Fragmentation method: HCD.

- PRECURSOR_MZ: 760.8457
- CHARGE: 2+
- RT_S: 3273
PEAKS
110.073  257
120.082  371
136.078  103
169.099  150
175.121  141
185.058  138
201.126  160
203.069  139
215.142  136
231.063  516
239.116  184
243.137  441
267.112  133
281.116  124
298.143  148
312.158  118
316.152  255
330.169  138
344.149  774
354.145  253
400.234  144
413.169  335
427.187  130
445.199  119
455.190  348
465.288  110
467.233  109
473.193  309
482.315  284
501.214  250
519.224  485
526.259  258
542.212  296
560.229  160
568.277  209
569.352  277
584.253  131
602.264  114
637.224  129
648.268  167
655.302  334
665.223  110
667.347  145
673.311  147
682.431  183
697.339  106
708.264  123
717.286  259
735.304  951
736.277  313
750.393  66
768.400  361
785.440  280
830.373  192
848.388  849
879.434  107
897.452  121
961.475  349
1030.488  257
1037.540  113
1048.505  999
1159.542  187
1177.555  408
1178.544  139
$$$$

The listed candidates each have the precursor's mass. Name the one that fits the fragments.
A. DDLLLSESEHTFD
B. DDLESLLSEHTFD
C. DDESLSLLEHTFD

Result: B, DDLESLLSEHTFD.

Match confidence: 99%
Interpreted peaks: 110.073 = Imm-H | 120.082 = Imm-F | 201.126 = internal-SL | 203.069 = a2 | 215.142 = internal-LE-CO | 231.063 = b2 | 239.116 = internal-HT | 243.137 = internal-LE | 267.112 = internal-EH | 281.116 = y2 | 312.158 = internal-LES-H2O | 316.152 = a3 | 330.169 = internal-LES | 344.149 = b3 | 354.145 = internal-SEH | 445.199 = a4 | 455.190 = internal-SEHT | 467.233 = internal-LSEH | 473.193 = b4 | 501.214 = y4-H2O | 519.224 = y4 | 542.212 = b5-H2O | 560.229 = b5 | 648.268 = y5 | 655.302 = b6-H2O | 673.311 = b6 | 717.286 = y6-H2O | 735.304 = y6 | 830.373 = y7-H2O | 848.388 = y7 | 961.475 = y8 | 1030.488 = y9-H2O | 1048.505 = y9 | 1159.542 = y10-H2O | 1177.555 = y10